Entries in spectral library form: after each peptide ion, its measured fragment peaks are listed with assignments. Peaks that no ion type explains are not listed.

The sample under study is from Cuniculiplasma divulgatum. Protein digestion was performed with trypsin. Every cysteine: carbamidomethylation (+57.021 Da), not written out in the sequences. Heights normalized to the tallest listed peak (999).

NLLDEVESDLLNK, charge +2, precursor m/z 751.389
200.137 Th / 57 a2
228.132 Th / 39 b2
261.152 Th / 10 y2
341.215 Th / 23 b3
456.241 Th / 11 b4
684.363 Th / 10 b6
689.385 Th / 16 y6
818.430 Th / 43 y7
917.487 Th / 17 y8
1046.549 Th / 13 y9
1161.567 Th / 54 y10
1274.653 Th / 83 y11
1501.776 Th / 999 prec
Probability: 99%